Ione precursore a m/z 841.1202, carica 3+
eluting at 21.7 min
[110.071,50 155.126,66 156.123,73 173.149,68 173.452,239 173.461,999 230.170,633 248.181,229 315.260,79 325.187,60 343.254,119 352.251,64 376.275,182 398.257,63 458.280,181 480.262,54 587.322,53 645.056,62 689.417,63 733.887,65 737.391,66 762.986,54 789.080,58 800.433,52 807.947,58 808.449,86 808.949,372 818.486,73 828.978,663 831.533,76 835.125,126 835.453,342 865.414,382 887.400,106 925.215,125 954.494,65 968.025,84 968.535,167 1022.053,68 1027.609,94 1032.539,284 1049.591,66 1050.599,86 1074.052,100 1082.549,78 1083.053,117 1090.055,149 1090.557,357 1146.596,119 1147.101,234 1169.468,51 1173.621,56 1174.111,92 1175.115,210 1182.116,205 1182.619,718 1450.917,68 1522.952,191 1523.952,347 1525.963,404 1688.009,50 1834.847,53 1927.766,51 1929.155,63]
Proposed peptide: (tmt)-IDEYDYSK(tmt)PIQGQQK(tmt) with a sodium ion in place of a proton (+21.982 Da); the site is not settled (confidence 90%)
From protein: Succinate dehydrogenase [ubiquinone] flavoprotein subunit, mitochondrial (SDHA, P31040) | Measured neutral mass: 2520.339 Da
Peak assignments:
[110.071,50 [?] 155.126,66 [?] 156.123,73 [?] 173.149,68 [?] 173.452,239 [?] 173.461,999 [?] 230.170,633 [whole tag] 248.181,229 [?] 315.260,79 [a1] 325.187,60 [?] 343.254,119 [b1] 352.251,64 [?] 376.275,182 [y1] 398.257,63 [?] 458.280,181 [b2] 480.262,54 [?] 587.322,53 [b3] 645.056,62 [?] 689.417,63 [y4] 733.887,65 [?] 737.391,66 [?] 762.986,54 [?] 789.080,58 [?] 800.433,52 [?] 807.947,58 [?] 808.449,86 [?] 808.949,372 [?] 818.486,73 [?] 828.978,663 [?] 831.533,76 [?] 835.125,126 [precursor-H2O+++] 835.453,342 [precursor-NH3+++] 865.414,382 [?] 887.400,106 [b5] 925.215,125 [?] 954.494,65 [?] 968.025,84 [y12++] 968.535,167 [y12++ iso1] 1022.053,68 [?] 1027.609,94 [y7] 1032.539,284 [y13++] 1049.591,66 [?] 1050.599,86 [?] 1074.052,100 [?] 1082.549,78 [?] 1083.053,117 [?] 1090.055,149 [y14++] 1090.557,357 [y14++ iso1] 1146.596,119 [?] 1147.101,234 [?] 1169.468,51 [?] 1173.621,56 [?] 1174.111,92 [?] 1175.115,210 [?] 1182.116,205 [?] 1182.619,718 [?] 1450.917,68 [?] 1522.952,191 [?] 1523.952,347 [?] 1525.963,404 [?] 1688.009,50 [?] 1834.847,53 [?] 1927.766,51 [?] 1929.155,63 [?]]

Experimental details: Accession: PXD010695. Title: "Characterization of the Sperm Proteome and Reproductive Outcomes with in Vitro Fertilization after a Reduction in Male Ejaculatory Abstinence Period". The biological source of the sample is Homo sapiens. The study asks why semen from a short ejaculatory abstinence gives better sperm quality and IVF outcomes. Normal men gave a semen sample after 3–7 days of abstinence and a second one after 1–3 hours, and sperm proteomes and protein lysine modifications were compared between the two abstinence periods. Sample details: material: sperm from semen; clinical group: normal. The protein sample was treated with trypsin for digestion. Spectra from Orbitrap Fusion, fragmentation method HCD.